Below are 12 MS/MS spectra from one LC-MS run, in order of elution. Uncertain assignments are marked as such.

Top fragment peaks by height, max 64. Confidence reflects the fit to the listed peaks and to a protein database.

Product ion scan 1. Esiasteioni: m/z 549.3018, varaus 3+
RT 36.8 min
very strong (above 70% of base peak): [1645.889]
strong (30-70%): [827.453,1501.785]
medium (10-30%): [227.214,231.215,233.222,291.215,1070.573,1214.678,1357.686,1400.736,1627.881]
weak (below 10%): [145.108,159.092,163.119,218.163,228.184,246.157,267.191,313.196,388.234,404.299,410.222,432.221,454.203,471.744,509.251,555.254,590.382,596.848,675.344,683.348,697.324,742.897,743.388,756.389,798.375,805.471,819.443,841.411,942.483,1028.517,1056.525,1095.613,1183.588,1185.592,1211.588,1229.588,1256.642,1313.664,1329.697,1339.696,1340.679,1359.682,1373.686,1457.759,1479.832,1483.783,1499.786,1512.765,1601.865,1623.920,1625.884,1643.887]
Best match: not identified

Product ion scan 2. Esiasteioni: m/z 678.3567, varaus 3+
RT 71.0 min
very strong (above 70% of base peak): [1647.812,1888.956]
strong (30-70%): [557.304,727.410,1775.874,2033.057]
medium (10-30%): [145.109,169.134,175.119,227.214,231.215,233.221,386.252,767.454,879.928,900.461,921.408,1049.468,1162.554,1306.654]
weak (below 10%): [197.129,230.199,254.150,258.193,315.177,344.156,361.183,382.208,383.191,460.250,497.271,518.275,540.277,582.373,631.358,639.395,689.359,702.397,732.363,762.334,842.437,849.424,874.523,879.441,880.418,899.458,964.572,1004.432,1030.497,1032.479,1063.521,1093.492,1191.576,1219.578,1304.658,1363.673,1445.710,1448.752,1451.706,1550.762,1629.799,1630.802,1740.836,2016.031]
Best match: unassigned

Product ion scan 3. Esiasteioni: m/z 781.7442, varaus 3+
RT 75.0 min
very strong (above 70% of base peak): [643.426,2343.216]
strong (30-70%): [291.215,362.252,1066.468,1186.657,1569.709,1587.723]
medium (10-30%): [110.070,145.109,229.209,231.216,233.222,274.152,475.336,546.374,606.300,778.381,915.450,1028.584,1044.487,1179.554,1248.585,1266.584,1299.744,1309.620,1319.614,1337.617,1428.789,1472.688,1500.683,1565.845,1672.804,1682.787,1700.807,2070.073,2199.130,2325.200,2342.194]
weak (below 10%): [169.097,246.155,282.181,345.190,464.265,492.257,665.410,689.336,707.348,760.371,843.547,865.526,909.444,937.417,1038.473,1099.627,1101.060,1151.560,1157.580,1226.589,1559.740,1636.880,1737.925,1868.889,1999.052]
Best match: unidentified

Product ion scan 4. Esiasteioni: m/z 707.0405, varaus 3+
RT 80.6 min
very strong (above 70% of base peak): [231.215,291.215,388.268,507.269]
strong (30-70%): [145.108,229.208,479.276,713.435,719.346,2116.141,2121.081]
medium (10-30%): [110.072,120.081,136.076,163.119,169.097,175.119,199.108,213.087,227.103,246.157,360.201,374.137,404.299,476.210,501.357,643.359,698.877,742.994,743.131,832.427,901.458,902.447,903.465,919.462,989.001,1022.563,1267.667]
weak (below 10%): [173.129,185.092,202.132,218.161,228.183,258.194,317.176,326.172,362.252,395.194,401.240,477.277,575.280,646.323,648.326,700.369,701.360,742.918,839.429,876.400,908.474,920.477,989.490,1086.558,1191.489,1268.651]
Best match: (itraq4)-GTGFPDLSLPEM(ox)PDLPK(itraq4) selected as M+1
Match confidence: 99%
Other possibilities: nothing close
Peak labels:
y2	388.268
y1	291.215
b4	507.269
b6	719.346
a4	479.276
y5	713.435
whole tag	145.108
b8-H2O	901.458
y3	501.357
int(PEM(ox))	374.137
b3	360.201
imm F	120.081
b8	919.462
b7	832.427
y8-CH4SO	1022.563
b1	202.132
y10-H2O	1268.651
y8	1086.558
y15(2+)	908.474
int(PDL)	326.172

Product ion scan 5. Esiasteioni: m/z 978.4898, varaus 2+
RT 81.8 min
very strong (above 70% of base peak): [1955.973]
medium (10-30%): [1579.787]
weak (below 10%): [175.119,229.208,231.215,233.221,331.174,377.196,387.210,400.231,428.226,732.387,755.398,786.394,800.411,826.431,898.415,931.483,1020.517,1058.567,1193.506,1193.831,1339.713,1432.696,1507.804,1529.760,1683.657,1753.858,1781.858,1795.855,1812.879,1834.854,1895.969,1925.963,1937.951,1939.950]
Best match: (itraq4)-AGNLNFDVVIASPDAMR and a sodium ion in place of a proton (+21.982 Da), position not fixed by the fragments
Match confidence: 40%
Other possibilities: nothing close
Peak labels:
precursor	1955.973
b14	1579.787
y3	377.196
b7	898.415
y10	1058.567
y1	175.119
a16	1753.858
b3	387.210
b16	1781.858

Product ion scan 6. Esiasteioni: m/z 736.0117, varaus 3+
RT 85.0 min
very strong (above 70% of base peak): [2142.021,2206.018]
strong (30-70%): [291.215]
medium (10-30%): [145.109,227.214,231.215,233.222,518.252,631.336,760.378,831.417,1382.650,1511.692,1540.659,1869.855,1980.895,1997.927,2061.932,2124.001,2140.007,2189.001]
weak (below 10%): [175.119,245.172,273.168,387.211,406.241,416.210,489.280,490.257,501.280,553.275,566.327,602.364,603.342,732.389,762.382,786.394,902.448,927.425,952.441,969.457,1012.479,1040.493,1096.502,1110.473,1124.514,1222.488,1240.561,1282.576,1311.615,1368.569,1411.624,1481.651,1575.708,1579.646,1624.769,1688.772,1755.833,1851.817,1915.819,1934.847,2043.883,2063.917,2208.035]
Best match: (itraq4)-QNMIEAAAEASEELM(ox)DK(itraq4) and a sodium ion in place of a proton (+21.982 Da), position not fixed by the fragments
Match confidence: 90%
Other possibilities: nothing close
Peak labels:
precursor	2206.018
y1	291.215
b5	760.378
b3	518.252
y16-CH4SO	1869.855
y12-CH4SO	1382.650
b4	631.336
y13-CH4SO	1511.692
whole tag	145.109
b13	1540.659
b6	831.417
b7	902.448
y14-CH4SO	1624.769
b2	387.211
b16-CH4SO	1851.817
b1	273.168
y11-CH4SO	1311.615
y2	406.241
a3	490.257
b12	1411.624
y3-CH4SO	489.280
b16	1915.819
a4	603.342
b9	1124.514
y4-CH4SO	602.364
y3	553.275
b11	1282.576
y14	1688.772
a1	245.172

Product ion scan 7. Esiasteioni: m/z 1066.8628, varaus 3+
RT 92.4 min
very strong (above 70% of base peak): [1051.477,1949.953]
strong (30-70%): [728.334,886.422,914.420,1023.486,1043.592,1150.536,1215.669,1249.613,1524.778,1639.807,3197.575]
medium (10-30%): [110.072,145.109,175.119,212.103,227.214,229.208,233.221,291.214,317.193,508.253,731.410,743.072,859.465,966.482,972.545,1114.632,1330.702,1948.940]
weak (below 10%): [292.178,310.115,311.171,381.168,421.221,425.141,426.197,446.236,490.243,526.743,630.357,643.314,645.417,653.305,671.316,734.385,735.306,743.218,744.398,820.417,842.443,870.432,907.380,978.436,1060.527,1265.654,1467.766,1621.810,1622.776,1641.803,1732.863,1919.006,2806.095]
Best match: (itraq4)-FESYGWHVVPNVN(deam)GHDTAAIQTAIEAAR
Match confidence: 90%
Other possibilities: nothing close
Peak labels:
b7	1051.477
y19	1949.953
b9	1249.613
y12	1215.669
b5	728.334
y15	1524.778
b8	1150.536
a7	1023.486
a6	886.422
b6	914.420
y10	1043.592
y16	1639.807
y11	1114.632
y8	859.465
y9	972.545
imm H	110.072
y13	1330.702
y7	731.410
whole tag	145.109
y3	317.193
y1	175.119
int(PN)	212.103
b3	508.253
y19-H2O(2+)	966.482
b4	671.316
b4-H2O	653.305
int(N(deam)GHD)	425.141
b2	421.221
y4	446.236
y6	630.357
b3-H2O	490.243
int(VPN)	311.171
y14(2+)	734.385
int(PNVN(deam))	426.197
int(N(deam)GH)	310.115
b1	292.178
y16-NH3	1622.776
y14	1467.766
y8-NH3	842.443
int(GWH)	381.168
y16-H2O	1621.810

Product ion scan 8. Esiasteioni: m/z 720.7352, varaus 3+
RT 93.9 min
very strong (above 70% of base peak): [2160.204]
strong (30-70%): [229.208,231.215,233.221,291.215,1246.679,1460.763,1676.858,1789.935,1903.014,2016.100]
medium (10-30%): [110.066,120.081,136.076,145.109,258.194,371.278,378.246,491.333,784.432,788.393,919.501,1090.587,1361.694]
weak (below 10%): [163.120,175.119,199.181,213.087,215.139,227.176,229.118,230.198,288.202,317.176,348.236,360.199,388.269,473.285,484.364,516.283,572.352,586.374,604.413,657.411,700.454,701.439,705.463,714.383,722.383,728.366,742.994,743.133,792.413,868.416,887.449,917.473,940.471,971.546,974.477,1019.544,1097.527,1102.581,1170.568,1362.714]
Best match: (itraq4)-LIITDVDGVAYETLISK(itraq4) plus a sodium ion in place of a proton (+21.982 Da), site not determined
Match confidence: 90%
Other possibilities: nothing close
Peak labels:
precursor	2160.204
y10	1246.679
y16	1903.014
y14	1676.858
y15	1789.935
y1	291.215
y12	1460.763
y2	378.246
whole tag	145.109
b1	258.194
b2	371.278
y8	1090.587
y3	491.333
y11	1361.694
imm Y	136.076
y13(2+)	788.393
a1	230.198
b3	484.364
int(II-CO)	199.181
y5	705.463
b8	971.546
int(II)	227.176
y4	604.413
y7	1019.544
y12-NH3(2+)	722.383
int(IT)	215.139

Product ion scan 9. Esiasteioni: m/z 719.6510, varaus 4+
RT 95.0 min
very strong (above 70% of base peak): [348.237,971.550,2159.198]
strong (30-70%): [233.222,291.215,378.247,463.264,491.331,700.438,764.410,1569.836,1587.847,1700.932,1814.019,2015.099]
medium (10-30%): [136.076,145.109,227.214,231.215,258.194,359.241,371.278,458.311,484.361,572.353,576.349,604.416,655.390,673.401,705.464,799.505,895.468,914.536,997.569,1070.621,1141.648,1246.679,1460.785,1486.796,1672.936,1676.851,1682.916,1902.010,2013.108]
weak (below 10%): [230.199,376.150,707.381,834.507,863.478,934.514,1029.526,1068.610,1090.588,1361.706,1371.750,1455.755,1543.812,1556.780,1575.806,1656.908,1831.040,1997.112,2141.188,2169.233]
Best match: (itraq4)-LTVNTPAEEK(itraq4)DTLLQAVGMLN(deam)GK(itraq4)
Match confidence: 99%
Other possibilities: nothing close
Peak labels:
y2	348.237
b15(2+)	971.550
b13	1700.932
y3	463.264
b14	1814.019
b12	1587.847
y1	291.215
y6	764.410
b12-H2O	1569.836
b16	2013.108
b4	572.353
b13-H2O	1682.916
y4	576.349
b5	673.401
b11	1486.796
whole tag	145.109
b1	258.194
a13	1672.936
b3	458.311
b5-H2O	655.390
b2	359.241
a1	230.199
y7	863.478
y8	934.514

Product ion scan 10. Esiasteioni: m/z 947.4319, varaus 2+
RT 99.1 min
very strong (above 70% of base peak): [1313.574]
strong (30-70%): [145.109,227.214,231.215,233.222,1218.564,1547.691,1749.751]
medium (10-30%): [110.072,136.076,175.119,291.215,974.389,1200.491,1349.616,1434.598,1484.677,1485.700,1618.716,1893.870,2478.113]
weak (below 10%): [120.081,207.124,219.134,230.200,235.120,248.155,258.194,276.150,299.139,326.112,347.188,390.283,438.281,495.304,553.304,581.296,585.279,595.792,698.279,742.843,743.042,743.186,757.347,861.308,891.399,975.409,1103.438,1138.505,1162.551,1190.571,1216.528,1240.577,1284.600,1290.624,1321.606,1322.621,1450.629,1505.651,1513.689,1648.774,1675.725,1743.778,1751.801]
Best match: (itraq4)-MAPHPLEFEMYYSL plus a sodium ion in place of a proton (+21.982 Da), site not determined
Match confidence: 90%
Other possibilities: nothing close
Peak labels:
y10	1313.574
y12	1547.691
b9	1218.564
whole tag	145.109
y13	1618.716
b10	1349.616
precursor	1893.870
imm Y	136.076
imm H	110.072
y7	974.389
b4	581.296
y11	1450.629
b1	276.150
b2	347.188
imm F	120.081
int(PH)	235.120
a9	1190.571
a4	553.304
int(PH-CO)	207.124
b12	1675.725
y2	219.134
y9	1216.528
a1	248.155
y8	1103.438

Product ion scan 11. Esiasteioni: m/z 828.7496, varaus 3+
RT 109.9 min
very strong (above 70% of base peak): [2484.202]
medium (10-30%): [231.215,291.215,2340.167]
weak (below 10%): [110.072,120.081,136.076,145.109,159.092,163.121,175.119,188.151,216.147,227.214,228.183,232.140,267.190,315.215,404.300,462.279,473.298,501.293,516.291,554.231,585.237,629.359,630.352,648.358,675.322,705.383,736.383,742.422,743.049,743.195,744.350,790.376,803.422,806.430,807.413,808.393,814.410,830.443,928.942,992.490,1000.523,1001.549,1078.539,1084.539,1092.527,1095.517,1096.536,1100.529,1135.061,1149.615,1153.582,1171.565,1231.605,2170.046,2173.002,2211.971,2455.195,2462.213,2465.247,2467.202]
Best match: (itraq4)-AVWQLEQGASVAGTNTGWGNK(itraq4) with a sodium ion in place of a proton (+21.982 Da); the site is not settled
Match confidence: 90%
Other possibilities: nothing close
Peak labels:
y1	291.215
y19	2170.046
whole tag	145.109
b1	216.147
b2	315.215
b4	629.359
y11-NH3	1231.605
imm W	159.092
a1	188.151
y3	462.279
y5	705.383
y4-H2O	630.352
b3	501.293
y4	648.358
a3	473.298
y18(2+)	992.490
y6	806.430
b8	1078.539
y20(2+)	1135.061

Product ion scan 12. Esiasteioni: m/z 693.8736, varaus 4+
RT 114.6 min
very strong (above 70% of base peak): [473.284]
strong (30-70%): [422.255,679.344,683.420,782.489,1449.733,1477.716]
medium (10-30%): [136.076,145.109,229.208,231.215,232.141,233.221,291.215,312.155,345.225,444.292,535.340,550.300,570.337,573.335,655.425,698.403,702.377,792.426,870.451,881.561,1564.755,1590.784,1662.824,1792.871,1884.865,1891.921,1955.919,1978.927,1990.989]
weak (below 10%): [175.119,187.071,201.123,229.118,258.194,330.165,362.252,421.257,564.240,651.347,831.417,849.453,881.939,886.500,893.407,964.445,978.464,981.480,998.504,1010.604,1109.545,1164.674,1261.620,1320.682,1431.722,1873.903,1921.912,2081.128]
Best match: (itraq4)-SIQPLVVETAISEIQQGDYLMK(itraq4) + a sodium ion in place of a proton (+21.982 Da) (site open)
Match confidence: 90%
Other possibilities: nothing close
Peak labels:
b3	473.284
b6	782.489
b5	683.420
y11	1477.716
y2	422.255
y12	1590.784
y1	291.215
b2	345.225
b4	570.337
y4	698.403
y15	1891.921
y3	535.340
b7	881.561
b1	232.141
y16	1990.989
y6	870.451
int(VET-H2O)	312.155
a5	655.425
whole tag	145.109
imm Y	136.076
y14(2+)	881.939
y13(2+)	831.417
y7-NH3	981.480
b10-H2O	1164.674
y7	998.504
y8-NH3	1109.545
int(VE)	229.118
int(IS)	201.123
y15-H2O	1873.903
int(VET)	330.165
b8	1010.604

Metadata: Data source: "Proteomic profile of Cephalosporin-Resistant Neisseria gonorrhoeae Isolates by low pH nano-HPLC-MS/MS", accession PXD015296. Sample organism: Neisseria gonorrhoeae. Sample details: material: cells; medium: GC agar; time: 20 h growth; extract: whole-cell lysate, tryptic peptides; itraq channels: reference strain ATCC 49226 (114) and three cephalosporin-resistant clinical isolates (115, 116, 117). Digested with trypsin. Measurements were performed with Q Exactive as the instrument.